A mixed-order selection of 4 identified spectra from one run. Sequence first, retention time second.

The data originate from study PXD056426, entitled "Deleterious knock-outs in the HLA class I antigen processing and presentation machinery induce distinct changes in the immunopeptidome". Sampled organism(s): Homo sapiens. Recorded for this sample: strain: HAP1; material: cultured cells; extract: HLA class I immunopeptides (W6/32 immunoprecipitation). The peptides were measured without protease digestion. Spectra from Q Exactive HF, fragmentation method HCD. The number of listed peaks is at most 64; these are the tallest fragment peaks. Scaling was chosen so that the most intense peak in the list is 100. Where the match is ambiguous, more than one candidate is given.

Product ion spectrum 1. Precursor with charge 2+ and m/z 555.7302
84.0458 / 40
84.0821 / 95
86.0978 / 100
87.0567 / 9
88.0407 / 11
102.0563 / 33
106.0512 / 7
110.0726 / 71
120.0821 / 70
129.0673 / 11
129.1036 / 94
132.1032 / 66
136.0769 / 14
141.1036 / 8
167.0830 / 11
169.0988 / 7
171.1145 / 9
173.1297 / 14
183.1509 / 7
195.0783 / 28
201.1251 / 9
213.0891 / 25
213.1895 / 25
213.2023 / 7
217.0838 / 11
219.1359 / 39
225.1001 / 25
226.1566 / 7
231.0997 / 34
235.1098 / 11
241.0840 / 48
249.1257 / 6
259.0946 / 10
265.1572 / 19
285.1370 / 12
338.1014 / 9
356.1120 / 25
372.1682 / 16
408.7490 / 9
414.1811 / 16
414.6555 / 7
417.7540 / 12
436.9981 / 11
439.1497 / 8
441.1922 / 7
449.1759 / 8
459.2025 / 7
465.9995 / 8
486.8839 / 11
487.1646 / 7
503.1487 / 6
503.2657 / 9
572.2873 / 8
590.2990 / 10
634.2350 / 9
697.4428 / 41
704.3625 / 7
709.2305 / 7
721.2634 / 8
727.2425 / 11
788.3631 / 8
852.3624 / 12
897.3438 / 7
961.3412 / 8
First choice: EEDM[+15.9949]SHFSL
Posterior probability: 99%
Fragment assignments: 132.1032 -> y1, 219.1359 -> y2, 503.2657 -> y4, 590.2990 -> y5, 852.3624 -> y7, 259.0946 -> b2, 201.1251 -> y2-H2O, 572.2873 -> y5-H2O, 788.3631 -> y7-CH4SO, 241.0840 -> b2-H2O, 356.1120 -> b3-H2O, 503.1487 -> b4-H2O, 727.2425 -> b6-H2O, 961.3412 -> b8-H2O, 102.0563 -> a1, 231.0997 -> a2, 225.1001 -> int. SH, 235.1098 -> int. FS, 285.1370 -> int. HF, 372.1682 -> int. SHF, 459.2025 -> int. SHFS, 487.1646 -> int. DM[+15.9949]SH, 84.0458 -> imm. E-H2O, 86.0978 -> imm. L/I, 88.0407 -> imm. D, 110.0726 -> imm. H, 120.0821 -> imm. F
Retention time: 61.2 min

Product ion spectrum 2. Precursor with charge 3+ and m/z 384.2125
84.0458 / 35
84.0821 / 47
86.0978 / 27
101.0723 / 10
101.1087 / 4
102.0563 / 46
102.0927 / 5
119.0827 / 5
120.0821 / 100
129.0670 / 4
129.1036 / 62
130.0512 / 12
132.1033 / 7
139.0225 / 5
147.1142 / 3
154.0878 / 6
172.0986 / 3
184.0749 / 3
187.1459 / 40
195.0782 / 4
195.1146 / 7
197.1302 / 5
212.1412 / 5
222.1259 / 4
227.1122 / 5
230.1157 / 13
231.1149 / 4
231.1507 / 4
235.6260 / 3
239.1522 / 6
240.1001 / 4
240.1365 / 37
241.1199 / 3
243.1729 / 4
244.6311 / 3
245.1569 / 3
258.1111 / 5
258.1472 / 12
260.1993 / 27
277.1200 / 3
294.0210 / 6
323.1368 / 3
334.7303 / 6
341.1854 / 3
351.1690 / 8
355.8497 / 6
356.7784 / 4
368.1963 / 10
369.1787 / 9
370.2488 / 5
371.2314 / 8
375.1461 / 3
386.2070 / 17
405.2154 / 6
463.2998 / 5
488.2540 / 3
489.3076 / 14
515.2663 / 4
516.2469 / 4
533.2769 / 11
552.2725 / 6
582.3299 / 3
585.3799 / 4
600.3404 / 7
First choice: KEQFETQKL
Posterior probability: 99%
Fragment assignments: 132.1033 -> y1, 260.1993 -> y2, 489.3076 -> y4, 245.1569 -> y4++, 258.1472 -> b2, 386.2070 -> b3, 533.2769 -> b4, 243.1729 -> y2-NH3, 370.2488 -> y3-H2O, 371.2314 -> y3-NH3, 600.3404 -> y5-H2O, 240.1365 -> b2-H2O, 241.1199 -> b2-NH3, 368.1963 -> b3-H2O, 369.1787 -> b3-NH3, 515.2663 -> b4-H2O, 516.2469 -> b4-NH3, 101.1087 -> a1, 230.1157 -> int. TQ, 240.1001 -> int. EQ-H2O, 258.1111 -> int. EQ, 277.1200 -> int. FE, 84.0458 -> imm. E-H2O, 84.0821 -> imm. K-NH3, 86.0978 -> imm. L/I, 101.0723 -> imm. Q, 102.0563 -> imm. E, 120.0821 -> imm. F, 231.1149 -> int. TQ iso1
Retention time: 38.0 min

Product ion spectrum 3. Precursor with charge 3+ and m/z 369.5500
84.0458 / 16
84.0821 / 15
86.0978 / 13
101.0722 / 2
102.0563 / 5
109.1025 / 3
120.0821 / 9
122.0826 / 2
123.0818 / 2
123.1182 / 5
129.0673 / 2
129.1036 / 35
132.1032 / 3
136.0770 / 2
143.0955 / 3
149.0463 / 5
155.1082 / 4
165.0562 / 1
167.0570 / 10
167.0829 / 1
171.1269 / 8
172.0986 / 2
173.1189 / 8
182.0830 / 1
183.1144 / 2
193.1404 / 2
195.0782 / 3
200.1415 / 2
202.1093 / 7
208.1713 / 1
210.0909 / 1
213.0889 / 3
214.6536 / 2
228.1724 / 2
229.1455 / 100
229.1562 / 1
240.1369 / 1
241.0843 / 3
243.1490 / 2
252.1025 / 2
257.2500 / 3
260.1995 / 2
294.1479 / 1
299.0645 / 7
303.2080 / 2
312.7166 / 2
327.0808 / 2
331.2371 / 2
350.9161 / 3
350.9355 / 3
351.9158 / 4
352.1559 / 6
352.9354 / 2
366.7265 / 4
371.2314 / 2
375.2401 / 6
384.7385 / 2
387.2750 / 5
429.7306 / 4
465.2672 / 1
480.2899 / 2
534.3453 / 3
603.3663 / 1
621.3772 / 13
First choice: EEVKSFRVL
Posterior probability: 99%
Fragment assignments: 132.1032 -> y1, 387.2750 -> y3, 534.3453 -> y4, 621.3772 -> y5, 375.2401 -> y6++, 603.3663 -> y5-H2O, 366.7265 -> y6-NH3++, 480.2899 -> y8-H2O++, 241.0843 -> b2-H2O, 429.7306 -> b7-H2O++, 102.0563 -> a1, 84.0458 -> imm. E-H2O, 84.0821 -> imm. K-NH3, 86.0978 -> imm. L/I, 120.0821 -> imm. F
Retention time: 60.0 min

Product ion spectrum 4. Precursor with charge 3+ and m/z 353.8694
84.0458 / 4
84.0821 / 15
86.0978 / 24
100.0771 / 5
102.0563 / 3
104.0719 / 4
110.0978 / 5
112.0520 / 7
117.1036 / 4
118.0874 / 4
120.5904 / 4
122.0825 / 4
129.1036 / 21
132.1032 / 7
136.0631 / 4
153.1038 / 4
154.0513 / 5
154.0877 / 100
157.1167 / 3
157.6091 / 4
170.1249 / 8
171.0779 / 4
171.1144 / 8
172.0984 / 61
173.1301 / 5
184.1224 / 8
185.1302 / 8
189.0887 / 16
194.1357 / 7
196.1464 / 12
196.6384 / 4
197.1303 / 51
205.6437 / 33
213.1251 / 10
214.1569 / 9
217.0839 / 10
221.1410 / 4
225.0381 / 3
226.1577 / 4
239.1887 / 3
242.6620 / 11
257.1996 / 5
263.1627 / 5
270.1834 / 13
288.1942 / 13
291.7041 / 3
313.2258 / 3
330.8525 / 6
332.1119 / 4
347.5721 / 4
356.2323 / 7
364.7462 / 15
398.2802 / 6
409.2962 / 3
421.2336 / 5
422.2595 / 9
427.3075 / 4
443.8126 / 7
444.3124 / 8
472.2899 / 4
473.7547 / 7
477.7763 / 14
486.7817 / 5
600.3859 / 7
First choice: SEDKKRPSL
Posterior probability: 99%
Fragment assignments: 132.1032 -> y1, 472.2899 -> y4, 600.3859 -> y5, 364.7462 -> y6++, 422.2595 -> y7++, 486.7817 -> y8++, 217.0839 -> b2, 332.1119 -> b3, 421.2336 -> b7++, 356.2323 -> y6-NH3++, 477.7763 -> y8-H2O++, 189.0887 -> a2, 84.0458 -> imm. E-H2O, 84.0821 -> imm. K-NH3, 86.0978 -> imm. L/I, 102.0563 -> imm. E
Retention time: 17.0 min